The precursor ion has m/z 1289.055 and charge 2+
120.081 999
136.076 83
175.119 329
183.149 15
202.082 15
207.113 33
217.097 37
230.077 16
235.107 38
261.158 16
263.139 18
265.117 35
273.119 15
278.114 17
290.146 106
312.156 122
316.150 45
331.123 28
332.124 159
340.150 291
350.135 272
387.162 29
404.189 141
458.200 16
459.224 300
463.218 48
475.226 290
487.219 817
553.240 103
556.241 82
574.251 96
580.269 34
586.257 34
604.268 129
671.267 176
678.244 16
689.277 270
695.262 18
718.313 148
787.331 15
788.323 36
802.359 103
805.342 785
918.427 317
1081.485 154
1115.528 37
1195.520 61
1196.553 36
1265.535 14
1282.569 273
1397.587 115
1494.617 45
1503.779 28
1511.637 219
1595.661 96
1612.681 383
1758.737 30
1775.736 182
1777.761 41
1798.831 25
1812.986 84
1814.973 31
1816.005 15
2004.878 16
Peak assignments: [(175.12, "y1"), (290.15, "y2"), (404.19, "y3"), (475.23, "y4"), (604.27, "y5"), (718.31, "y6"), (805.34, "y7"), (918.43, "y8"), (1081.49, "y9"), (1282.57, "y11"), (1397.59, "y12"), (1511.64, "y13"), (1612.68, "y14"), (1775.74, "y15"), (340.15, "b3"), (487.22, "b4"), (574.25, "b5"), (689.28, "b6"), (802.36, "b7"), (273.12, "y2-NH3"), (387.16, "y3-NH3"), (458.20, "y4-NH3"), (586.26, "y5-H2O"), (787.33, "y7-H2O"), (788.32, "y7-NH3"), (1265.54, "y11-NH3"), (1494.62, "y13-NH3"), (1595.66, "y14-NH3"), (556.24, "b5-H2O"), (671.27, "b6-H2O"), (312.16, "a3"), (459.22, "a4"), (202.08, "int SN"), (207.11, "int FS-CO"), (217.10, "int FS-H2O"), (230.08, "int ND"), (235.11, "int FS"), (261.16, "int IF"), (265.12, "int YT"), (278.11, "int NY"), (316.15, "int SDL"), (331.12, "int TND"), (332.12, "int FSD-H2O"), (350.14, "int FSD"), (463.22, "int DIFS"), (120.08, "imm F"), (136.08, "imm Y")]
Top hit: (-17.03)-QDIFSDLYTNDSNYISNEANDR (0.99)
Mods: cyclisation to pyroglutamate on the N-terminus | Molecular formula: C109H157N29O44 | Backbone bonds with an ion: 18 of 21 | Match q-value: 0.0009 | Observed mass: 2576.095 Da

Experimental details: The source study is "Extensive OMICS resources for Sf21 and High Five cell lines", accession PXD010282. The study's record names Spodoptera frugiperda and Trichoplusia ni. Peptides were produced with trypsin as the protease. Multiply charged fragments may be listed at their singly charged m/z, since the data were charge-deconvoluted.